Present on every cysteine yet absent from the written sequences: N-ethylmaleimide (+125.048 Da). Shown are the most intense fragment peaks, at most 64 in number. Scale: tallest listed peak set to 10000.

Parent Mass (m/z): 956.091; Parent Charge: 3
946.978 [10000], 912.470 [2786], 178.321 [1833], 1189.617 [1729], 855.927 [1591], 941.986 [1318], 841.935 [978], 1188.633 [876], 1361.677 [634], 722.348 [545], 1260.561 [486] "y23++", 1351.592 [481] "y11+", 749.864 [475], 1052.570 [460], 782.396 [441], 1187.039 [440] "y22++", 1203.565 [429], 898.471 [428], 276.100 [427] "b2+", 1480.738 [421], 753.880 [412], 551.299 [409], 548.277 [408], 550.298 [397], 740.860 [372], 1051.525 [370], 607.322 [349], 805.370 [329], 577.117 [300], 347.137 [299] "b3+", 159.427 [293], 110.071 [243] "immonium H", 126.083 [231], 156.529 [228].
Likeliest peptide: M[+15.9949]QAFATSTYGADALATDGLETMHYER
Match confidence: 0.60
Observed mass: 2865.251 Da

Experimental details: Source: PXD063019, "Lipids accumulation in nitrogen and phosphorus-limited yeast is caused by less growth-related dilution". Species listed for the study: Yarrowia lipolytica and Rhodotorula toruloides. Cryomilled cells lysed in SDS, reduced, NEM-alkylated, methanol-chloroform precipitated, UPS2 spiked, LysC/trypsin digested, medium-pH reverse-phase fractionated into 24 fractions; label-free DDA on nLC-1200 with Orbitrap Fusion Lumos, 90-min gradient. Sample conditions: strain: IFO0880; material: cells; method: label-free data-dependent acquisition, Orbitrap Fusion Lumos. For digestion, trypsin was used. Fragmentation technique: HCD.